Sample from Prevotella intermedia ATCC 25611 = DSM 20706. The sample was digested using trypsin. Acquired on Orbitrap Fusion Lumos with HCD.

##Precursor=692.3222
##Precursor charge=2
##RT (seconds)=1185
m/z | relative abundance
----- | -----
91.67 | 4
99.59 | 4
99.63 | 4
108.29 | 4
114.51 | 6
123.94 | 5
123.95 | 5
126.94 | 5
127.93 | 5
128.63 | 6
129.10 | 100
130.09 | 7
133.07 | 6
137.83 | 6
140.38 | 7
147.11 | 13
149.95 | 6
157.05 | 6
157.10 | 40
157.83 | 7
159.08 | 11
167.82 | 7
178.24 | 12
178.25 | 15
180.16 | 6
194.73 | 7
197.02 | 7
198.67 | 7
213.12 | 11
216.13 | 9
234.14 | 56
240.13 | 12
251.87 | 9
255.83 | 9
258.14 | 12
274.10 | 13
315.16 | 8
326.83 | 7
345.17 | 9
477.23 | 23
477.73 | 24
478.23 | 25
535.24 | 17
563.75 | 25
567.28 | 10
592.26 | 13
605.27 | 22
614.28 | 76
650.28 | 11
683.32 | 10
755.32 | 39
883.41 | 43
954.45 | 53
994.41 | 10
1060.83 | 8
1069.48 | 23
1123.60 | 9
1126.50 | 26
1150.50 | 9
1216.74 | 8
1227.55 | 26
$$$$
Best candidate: GVTGN(+0.98)AKYDNESK (secure, 99%)
Modified residues: deamidation on N5 | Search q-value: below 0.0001 | Precursor neutral mass: 1382.630 Da | Stretches of unproven order: G1-V2, N10-E11
Fragment ions: 129.10 -> a2; 130.09 -> y1-NH3; 147.11 -> y1; 157.10 -> b2; 159.08 -> int. TG; 216.13 -> y2-H2O; 234.14 -> y2; 240.13 -> b3-H2O; 258.14 -> b3; 274.10 -> int. TGN(+0.98); 315.16 -> b4; 345.17 -> y3-H2O; 477.23 -> y4; 477.73 -> y8^2; 478.23 -> int. N(+0.98)AKY; 535.24 -> y9^2; 563.75 -> y10^2; 592.26 -> y5; 605.27 -> y11-H2O^2; 614.28 -> y11^2; 683.32 -> prec-H2O^2; 755.32 -> y6; 883.41 -> y7; 954.45 -> y8; 1069.48 -> y9; 1126.50 -> y10; 1150.50 -> b11; 1227.55 -> y11